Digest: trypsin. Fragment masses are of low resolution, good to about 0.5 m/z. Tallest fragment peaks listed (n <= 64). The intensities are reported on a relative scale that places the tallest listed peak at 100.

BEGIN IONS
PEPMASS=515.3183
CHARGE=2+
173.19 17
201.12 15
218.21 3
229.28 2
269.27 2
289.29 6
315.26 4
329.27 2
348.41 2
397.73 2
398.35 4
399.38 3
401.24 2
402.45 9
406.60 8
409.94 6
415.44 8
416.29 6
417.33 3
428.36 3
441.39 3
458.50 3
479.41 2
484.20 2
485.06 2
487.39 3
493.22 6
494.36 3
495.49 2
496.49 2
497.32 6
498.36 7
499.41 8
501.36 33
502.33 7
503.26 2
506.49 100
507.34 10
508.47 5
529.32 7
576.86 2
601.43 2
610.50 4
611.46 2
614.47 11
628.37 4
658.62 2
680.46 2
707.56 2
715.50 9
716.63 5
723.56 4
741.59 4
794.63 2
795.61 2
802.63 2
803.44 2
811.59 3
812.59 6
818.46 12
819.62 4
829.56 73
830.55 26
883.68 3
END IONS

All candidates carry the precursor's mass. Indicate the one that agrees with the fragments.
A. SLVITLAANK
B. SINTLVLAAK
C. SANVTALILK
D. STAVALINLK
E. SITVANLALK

The peptide is SINTLVLAAK (B).

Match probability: 99%
Fragment ions:
- 173.19: a(2)
- 201.12: b(2)
- 218.21: y(2)
- 289.29: y(3)
- 315.26: b(3)
- 402.45: y(4)
- 415.44: y(8)(2+)
- 416.29: b(4)
- 501.36: y(5)
- 502.33: y(5)+i
- 506.49: precursor-H2O(2+)
- 529.32: b(5)
- 610.50: b(6)-H2O
- 614.47: y(6)
- 628.37: b(6)
- 715.50: y(7)
- 716.63: y(7)+i
- 723.56: b(7)-H2O
- 741.59: b(7)
- 811.59: y(8)-H2O
- 829.56: y(8)
- 830.55: y(8)+i
- 883.68: b(9)